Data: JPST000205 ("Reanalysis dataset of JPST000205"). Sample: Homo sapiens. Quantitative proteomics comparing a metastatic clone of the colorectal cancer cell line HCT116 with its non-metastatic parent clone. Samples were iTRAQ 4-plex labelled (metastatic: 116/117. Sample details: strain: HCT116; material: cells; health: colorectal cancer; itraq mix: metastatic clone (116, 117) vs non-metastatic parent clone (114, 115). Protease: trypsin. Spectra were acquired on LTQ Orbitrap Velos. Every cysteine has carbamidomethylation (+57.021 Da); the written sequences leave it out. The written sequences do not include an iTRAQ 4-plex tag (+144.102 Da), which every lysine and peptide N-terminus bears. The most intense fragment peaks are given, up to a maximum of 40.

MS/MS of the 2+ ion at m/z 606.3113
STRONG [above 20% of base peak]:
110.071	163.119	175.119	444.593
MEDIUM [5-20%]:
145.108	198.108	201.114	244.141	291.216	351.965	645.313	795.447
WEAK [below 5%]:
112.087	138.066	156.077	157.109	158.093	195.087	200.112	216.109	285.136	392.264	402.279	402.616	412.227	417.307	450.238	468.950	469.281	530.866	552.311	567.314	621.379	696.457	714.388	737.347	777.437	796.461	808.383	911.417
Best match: RHEFHGER
Match probability: 0.95
Next best: none close
PTMs: only the fixed ones
Calculated mass: 1210.6077 Da
Error: +0.3 ppm
Matched intensity: 21%
Backbone bonds with an ion: 4 of 7
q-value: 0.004
Precursor neutral mass: 1210.608 Da
Ion assignments: 110.071: H immonium, 175.119: y1, 645.313: y5, 158.093: y1-NH3, 567.314: b3, 911.417: y7, 714.388: b4, 112.087: R-NH3 immonium, 157.109: y1-H2O